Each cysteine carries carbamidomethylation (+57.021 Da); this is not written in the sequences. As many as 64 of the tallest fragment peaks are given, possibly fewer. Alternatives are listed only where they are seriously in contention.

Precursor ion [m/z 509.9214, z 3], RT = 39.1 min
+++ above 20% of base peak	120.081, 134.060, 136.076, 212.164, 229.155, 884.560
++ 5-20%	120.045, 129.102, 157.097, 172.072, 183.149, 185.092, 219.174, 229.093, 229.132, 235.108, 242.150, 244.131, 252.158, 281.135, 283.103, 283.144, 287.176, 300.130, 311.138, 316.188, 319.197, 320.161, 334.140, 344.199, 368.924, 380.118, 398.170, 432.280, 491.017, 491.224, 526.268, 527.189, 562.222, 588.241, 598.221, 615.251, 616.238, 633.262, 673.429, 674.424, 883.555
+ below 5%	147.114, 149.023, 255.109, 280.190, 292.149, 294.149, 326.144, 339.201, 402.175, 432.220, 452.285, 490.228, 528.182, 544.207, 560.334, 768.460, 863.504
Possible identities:
  NGGAFDAIGVYFSPI, 99%
PTMs: none; Error: +1.2 ppm; Cleavages seen: 7 of 14; Observed mass: 1526.742 Da; Order taken from the database: N1-G2, F5-D6, I8-F12, P14-I15
Peak identities: imm. F 120.081, imm. Y 136.076, b2 172.072, b3 229.093, y2 229.155, internal AIG 242.150, b4-NH3 283.103, b4 300.130, y3 316.188, internal GVY 320.161, internal AFD 334.140, internal YFS 398.170, b6 562.222, b7-H2O 615.251, b7-NH3 616.238, b7 633.262

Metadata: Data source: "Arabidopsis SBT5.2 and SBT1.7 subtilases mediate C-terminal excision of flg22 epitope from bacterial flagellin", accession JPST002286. Sample details: organism: Arabidopsis thaliana; strain: Columbia; material: native 2D gel piece of submerged culture medium; genotype: wild type; medium: B5 liquid medium with 1% sucrose; extract: in-gel Lys-C/trypsin digest. The digestion used trypsin. Tandem mass spectra were obtained on Q Exactive by means of HCD fragmentation.